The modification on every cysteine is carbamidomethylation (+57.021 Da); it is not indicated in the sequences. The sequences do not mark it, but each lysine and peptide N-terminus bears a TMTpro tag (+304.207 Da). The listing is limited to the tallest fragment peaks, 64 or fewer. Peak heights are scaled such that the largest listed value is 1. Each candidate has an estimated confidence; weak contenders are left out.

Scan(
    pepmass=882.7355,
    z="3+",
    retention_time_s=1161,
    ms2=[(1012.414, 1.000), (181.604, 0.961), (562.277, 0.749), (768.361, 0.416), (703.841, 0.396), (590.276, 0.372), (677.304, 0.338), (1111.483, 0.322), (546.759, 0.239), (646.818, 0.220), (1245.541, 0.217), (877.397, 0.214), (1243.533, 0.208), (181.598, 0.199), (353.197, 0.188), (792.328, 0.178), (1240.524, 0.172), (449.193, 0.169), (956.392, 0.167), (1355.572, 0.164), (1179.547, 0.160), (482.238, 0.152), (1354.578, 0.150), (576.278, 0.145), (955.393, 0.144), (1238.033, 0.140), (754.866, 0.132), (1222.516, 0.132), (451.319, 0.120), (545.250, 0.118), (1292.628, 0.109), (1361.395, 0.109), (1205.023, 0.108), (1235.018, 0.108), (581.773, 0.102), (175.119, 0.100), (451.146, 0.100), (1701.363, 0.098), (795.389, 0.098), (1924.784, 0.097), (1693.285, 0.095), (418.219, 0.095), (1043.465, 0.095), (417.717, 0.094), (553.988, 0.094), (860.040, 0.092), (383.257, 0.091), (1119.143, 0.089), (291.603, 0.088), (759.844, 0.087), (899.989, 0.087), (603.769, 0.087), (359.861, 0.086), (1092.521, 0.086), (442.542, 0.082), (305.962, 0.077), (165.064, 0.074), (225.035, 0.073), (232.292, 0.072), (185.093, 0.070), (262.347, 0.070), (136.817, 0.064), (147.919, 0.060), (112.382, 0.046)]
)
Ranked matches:
#1 REDEEESLNEVGYDDIGGCR, 0.99
Modified residues: only the fixed ones
Formula: C101[13C]7H169N29[15N]2O44S
Precursor mass error: +0.4 ppm
Source protein: Transitional endoplasmic reticulum ATPase (Vcp, Q01853)
Position in protein: 191-210
Taxon: Mus musculus
Observed mass: 2645.185 Da
Peak annotations:
mz,ion
175.119,y1 +R
449.193,y4 +GGC
562.277,y5 +I
677.304,y6 +D
792.328,y7 +D
955.393,y8 +Y
1012.414,y9 +G
1111.483,y10 +V
1240.524,y11 +E
1354.578,y12 +N
353.197,b3(2+) +RED
417.717,b4(2+) +E
482.238,b5(2+) +E
1092.521,b6 +E
546.759,b6(2+)
1179.547,b7 +S
590.276,b7(2+)
1292.628,b8 +L
646.818,b8(2+)
703.841,b9(2+) +N
768.361,b10(2+) +E
545.250,y5-NH3
1222.516,y11-H2O
1924.784,y17-NH3
759.844,b10-NH3(2+)
451.146,internal GYDD
418.219,b4(2+) isotope
956.392,y8 isotope
1355.572,y12 isotope

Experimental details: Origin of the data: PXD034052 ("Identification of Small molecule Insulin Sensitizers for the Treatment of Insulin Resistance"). The sample comes from Mus musculus. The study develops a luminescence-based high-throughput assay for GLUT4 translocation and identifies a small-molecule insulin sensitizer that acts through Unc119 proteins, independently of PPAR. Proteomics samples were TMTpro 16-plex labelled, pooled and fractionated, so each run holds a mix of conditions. Sample details: multiplex: pooled TMTpro-16plex channels of mixed experimental conditions. The proteins had been digested by trypsin. MS instrument: Orbitrap Eclipse | fragmentation: HCD.